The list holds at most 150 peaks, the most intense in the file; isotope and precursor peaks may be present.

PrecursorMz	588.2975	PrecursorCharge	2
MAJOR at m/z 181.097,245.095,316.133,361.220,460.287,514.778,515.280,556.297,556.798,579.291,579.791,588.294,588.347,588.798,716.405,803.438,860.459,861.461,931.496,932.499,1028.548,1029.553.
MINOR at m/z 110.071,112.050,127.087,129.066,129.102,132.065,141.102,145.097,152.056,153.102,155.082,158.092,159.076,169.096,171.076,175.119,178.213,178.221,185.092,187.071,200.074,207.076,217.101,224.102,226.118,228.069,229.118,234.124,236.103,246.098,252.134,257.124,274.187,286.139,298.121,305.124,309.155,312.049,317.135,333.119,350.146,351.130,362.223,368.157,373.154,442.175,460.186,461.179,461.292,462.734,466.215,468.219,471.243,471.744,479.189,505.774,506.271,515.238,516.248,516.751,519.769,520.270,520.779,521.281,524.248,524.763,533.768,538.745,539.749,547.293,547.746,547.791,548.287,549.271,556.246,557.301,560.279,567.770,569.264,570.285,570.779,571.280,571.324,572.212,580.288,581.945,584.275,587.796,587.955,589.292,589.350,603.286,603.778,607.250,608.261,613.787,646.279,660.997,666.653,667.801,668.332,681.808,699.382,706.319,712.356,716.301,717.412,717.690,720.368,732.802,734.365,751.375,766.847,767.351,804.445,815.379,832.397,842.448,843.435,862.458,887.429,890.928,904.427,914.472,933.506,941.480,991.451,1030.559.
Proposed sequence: M[Oxidation]PAGSQQVSVR (prob. 0.99)
Mods: oxidation on M1
Theoretical neutral mass: 1174.5765 Da
Error: +3.4 ppm
Bond coverage: 9 of 10
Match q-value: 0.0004
Protein match: Starch-binding domain-containing protein 1 (STBD1, O95210)
Protein positions: 257-267
Neutral mass: 1174.580 Da
Residues the ladder does not order: none
Ions assigned:
- int. AG, 129.066
- int. PA-CO, 141.102
- y1-NH3, 158.092
- int. PA, 169.096
- y1, 175.119
- b2-CH4SO, 181.097
- a2, 217.101
- int. PAG, 226.118
- b2, 245.095
- b2 M+1, 246.098
- b3-CH4SO, 252.134
- int. QQ, 257.124
- y2, 274.187
- b3-H2O, 298.121
- b4-CH4SO, 309.155
- b3, 316.133
- b3 M+1, 317.135
- y3, 361.220
- y3 M+1, 362.223
- b4, 373.154
- b5-H2O, 442.175
- b5, 460.186
- y4, 460.287
- y4 M+1, 461.292
- y10-H2O++, 505.774
- y10++, 514.778
- y10++ M+1, 515.280
- b6-CH4SO, 524.248
- precursor-CH4SO++, 556.297
- precursor-CH4SO++ M+1, 556.798
- precursor-CH4SO++ M+2, 557.301
- int. PAGSQQ, 569.264
- y5-NH3, 571.324
- precursor-H2O++, 579.291
- precursor-H2O++ M+1, 579.791
- precursor-H2O++ M+2, 580.288
- precursor++, 588.294
- precursor++ M+1, 588.798
- y6-NH3, 699.382
- b7, 716.301
- y6, 716.405
- y6 M+1, 717.412
- b8-CH4SO, 751.375
- y7, 803.438
- y7 M+1, 804.445
- b8, 815.379
- y8-H2O, 842.448
- y8-NH3, 843.435
- y8, 860.459
- y8 M+1, 861.461
- y8 M+2, 862.458
- y9-NH3, 914.472
- y9, 931.496
- y9 M+1, 932.499
- y9 M+2, 933.506
- y10, 1028.548
- y10 M+1, 1029.553
- y10 M+2, 1030.559

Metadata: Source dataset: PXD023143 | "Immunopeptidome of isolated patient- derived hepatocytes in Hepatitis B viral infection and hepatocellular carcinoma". Biological source: Homo sapiens. The experiment did not involve protease digestion of the sample. Instrument = Orbitrap Fusion Lumos; fragmentation = HCD.